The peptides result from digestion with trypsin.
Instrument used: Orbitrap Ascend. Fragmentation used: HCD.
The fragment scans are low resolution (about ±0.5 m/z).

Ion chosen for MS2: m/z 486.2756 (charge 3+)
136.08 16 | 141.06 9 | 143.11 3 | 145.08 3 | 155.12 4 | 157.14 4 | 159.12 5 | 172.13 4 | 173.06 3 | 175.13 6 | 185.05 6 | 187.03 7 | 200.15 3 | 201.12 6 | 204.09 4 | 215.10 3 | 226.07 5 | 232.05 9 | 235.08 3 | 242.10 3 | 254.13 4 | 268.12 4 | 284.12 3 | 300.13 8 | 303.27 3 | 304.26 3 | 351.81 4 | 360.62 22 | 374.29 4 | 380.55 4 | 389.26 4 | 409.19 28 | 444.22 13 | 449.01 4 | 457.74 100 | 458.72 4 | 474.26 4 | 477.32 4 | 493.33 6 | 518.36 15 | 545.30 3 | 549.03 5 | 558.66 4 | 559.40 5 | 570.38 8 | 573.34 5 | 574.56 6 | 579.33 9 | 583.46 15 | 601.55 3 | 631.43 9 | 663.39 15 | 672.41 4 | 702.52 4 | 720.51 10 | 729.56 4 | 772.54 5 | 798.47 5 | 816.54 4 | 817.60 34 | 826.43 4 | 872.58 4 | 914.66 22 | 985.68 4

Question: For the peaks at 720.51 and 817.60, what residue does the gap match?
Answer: A gap of 97.09 fits proline (P), residue mass 97.05.

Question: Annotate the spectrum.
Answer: 185.05 [y1+], 284.12 [y2+], 583.46 [y5+], 720.51 [y6+], 817.60 [y7+], 409.19 [y7++], 914.66 [y8+], 457.74 [y8++], 985.68 [y9+], 493.33 [y9++], 579.33 [y11++], 187.03 [b2+], 300.13 [b3+], 702.52 [y6-H2O+], 159.12 [a2+], 444.22 [a5+]

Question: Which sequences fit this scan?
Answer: ADLATAPPHVTVVR[Label:13C(6)15N(4)]
How sure: firm

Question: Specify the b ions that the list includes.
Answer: b2 and b3.

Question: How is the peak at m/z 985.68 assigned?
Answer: Identity of m/z 985.68: y9+ - the last 9 residues (APPHVTVVR), charge 1+.

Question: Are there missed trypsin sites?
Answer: None were missed.